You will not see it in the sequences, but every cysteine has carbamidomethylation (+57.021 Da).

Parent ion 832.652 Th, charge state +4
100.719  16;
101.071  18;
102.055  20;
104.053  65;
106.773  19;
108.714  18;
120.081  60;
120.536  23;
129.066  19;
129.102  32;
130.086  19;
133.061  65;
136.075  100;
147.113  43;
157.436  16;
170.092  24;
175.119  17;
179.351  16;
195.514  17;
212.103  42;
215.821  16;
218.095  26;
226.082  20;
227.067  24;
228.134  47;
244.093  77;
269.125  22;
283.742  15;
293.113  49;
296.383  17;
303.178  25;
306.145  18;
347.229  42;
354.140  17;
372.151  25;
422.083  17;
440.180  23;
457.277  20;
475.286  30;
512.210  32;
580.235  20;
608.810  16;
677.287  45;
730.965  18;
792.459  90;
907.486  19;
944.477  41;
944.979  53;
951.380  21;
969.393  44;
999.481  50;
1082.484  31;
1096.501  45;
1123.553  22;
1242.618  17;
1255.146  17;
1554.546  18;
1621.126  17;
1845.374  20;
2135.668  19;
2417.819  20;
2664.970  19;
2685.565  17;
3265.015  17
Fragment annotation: 147.113: y(1) +K, 347.229: y(3) +SL, 475.286: y(4) +Q, 792.459: y(7) +GFI, 907.486: y(8) +N(deam), 944.477: y(16)(2+), 1123.553: y(19)(2+) +LNM, 244.093: b(2) +DQ, 372.151: b(3) +Q, 677.287: b(6) +SAF, 969.393: b(8) +YE, 1082.484: b(9) +I, 129.102: y(1)-H2O, 130.086: y(1)-NH3, 457.277: y(4)-H2O, 226.082: b(2)-H2O, 227.067: b(2)-NH3, 354.140: b(3)-H2O, 512.210: b(5)-H2O, 951.380: b(8)-H2O, 212.103: internal PN, 228.134: internal LN, 293.113: internal YE, 306.145: internal SAF, 440.180: internal FYE, 101.071: Q immonium, 102.055: E immonium, 104.053: M immonium, 120.081: F immonium, 136.075: Y immonium, 944.979: y(16)(2+) isotope
Best hit: DQQSAFYEILNMPNLNEEQRN(deam)GFIQSLK (prob. 0.85); else something else (prob. 0.15)
PTMs: deamidation on N21
Chemical formula: C145H223N39O49S
Bonds covered: 11 of 27
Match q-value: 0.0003
Organism: Staphylococcus aureus
Precursor neutral mass: 3326.579 Da

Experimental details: The sample originates from Mus musculus. Experimental condition: strain: Fh1-/- clone 1 cell line; material: cells; genotype: Fh1 knockout; time: 48 hours culture; extract: RIME immunoprecipitation, on-bead tryptic digest. Digestion: trypsin. Instrument used: Q Exactive HF. Fragmentation used: HCD.